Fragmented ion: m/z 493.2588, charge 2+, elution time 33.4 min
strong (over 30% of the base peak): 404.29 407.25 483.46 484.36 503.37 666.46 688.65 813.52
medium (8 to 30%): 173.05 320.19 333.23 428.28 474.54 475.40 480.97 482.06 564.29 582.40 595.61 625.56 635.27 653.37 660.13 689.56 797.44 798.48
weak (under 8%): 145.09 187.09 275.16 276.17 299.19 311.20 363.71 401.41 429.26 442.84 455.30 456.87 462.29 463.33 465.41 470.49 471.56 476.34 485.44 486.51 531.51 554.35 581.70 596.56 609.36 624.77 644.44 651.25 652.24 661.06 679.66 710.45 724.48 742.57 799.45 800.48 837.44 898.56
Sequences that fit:
  TAFYVAGTR: firm, 99%
Modified residues: none
Chemical formula: C45H68N12O13
Calculated mass: 984.5029 Da
Matched intensity: 53%
Backbone bonds with an ion: 7 of 8
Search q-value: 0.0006
Taxon: Butyrivibrio fibrisolvens
Precursor neutral mass: 984.503 Da
Residues whose order the peaks leave open: T8-R9
Peak assignments: 145.09 -> a2+; 173.05 -> b2+; 320.19 -> b3+; 333.23 -> y3+; 404.29 -> y4+; 407.25 -> y7++; 442.84 -> y8++; 455.30 -> a4+; 483.46 -> b4+; 503.37 -> y5+; 554.35 -> a5+; 564.29 -> b5-H2O+; 582.40 -> b5+; 653.37 -> b6+; 666.46 -> y6+; 710.45 -> b7+; 813.52 -> y7+

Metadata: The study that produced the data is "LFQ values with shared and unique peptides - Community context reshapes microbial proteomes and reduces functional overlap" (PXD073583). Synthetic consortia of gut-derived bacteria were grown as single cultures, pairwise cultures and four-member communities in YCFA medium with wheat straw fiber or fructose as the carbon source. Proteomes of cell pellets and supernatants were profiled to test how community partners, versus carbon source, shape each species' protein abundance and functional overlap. Experimental condition: medium: YCFA medium. Protease for the digest: trypsin. Fragmentation used: CID. Fragment masses are of low resolution, good to about 0.5 m/z.